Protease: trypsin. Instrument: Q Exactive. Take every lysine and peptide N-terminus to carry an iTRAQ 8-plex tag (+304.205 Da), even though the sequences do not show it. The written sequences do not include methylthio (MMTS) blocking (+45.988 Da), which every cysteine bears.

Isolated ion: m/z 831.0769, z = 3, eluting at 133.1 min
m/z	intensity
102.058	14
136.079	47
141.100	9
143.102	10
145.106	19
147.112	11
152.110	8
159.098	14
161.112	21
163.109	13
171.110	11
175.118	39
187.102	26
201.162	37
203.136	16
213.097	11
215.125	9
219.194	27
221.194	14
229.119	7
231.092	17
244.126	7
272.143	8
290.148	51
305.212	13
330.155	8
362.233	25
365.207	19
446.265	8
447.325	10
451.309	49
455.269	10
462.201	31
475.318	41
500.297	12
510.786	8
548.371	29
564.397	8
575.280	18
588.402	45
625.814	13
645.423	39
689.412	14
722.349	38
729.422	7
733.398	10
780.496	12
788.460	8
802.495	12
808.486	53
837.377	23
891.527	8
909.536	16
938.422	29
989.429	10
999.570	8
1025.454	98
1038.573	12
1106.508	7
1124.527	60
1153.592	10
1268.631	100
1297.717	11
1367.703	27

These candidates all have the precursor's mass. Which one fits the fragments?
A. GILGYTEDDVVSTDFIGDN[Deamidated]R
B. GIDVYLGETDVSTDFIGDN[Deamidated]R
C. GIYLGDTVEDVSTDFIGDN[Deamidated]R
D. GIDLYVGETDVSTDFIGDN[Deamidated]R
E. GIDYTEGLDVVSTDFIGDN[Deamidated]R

Final answer: A, GILGYTEDDVVSTDFIGDN[Deamidated]R.

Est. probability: 0.99
Peak labels: 175.118 [y1], 290.148 [y2], 305.212 [tag ion], 362.233 [b1], 447.325 [a2], 462.201 [y4], 475.318 [b2], 575.280 [y5], 588.402 [b3], 645.423 [b4], 722.349 [y6], 780.496 [a5], 808.486 [b5], 837.377 [y7], 891.527 [b6-H2O], 909.536 [b6], 938.422 [y8], 1025.454 [y9], 1038.573 [b7], 1106.508 [y10-H2O], 1124.527 [y10], 1153.592 [b8], 1268.631 [b9], 1367.703 [b10]